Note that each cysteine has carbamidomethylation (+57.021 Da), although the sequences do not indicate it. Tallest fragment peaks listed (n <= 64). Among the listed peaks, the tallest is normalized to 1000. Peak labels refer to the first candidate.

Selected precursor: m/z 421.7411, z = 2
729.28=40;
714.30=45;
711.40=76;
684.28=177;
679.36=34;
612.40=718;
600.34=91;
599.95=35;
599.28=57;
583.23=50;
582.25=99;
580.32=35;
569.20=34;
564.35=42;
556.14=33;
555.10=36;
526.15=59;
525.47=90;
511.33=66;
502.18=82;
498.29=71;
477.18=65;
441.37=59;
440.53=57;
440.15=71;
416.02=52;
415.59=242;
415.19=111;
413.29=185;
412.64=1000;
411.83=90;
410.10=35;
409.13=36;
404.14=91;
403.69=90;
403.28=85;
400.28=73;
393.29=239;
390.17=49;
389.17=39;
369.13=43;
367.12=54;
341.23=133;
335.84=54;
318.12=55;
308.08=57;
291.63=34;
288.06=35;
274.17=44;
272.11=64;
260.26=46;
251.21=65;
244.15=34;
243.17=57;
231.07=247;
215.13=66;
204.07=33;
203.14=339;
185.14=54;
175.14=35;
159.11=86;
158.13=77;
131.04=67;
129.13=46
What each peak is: 244.15 = y2, 341.23 = y3, 525.47 = y5, 612.40 = y6, 711.40 = y7, 231.07 = b2, 318.12 = b3, 389.17 = b4, 502.18 = b5, 599.28 = b6, 129.13 = y1-H2O, 203.14 = a2, 412.64 = p-H2O^2
What it could be:
1. MVSALPPK [0.99]
Modifications: none; Chemical formula: C38H67N9O10S; Theoretical neutral mass: 841.4732 Da; Bonds covered: 6 of 7; From protein: Enoyl reductase (ER) domain-containing protein (AB1Y20_017177, A0AB34ICU7); Species: Prymnesium parvum; Measured neutral mass: 841.468 Da; Residues the ladder does not order: P7-K8

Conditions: Material from Prymnesium parvum was analysed. Sample details: strain: 12B1; material: lyophilized cell pellet; extract: tryptic peptides (urea/SDS lysate). The enzyme used for digestion was trypsin. Instrument = Orbitrap Fusion; fragmentation = CID. The fragment scans are low resolution (about ±0.5 m/z).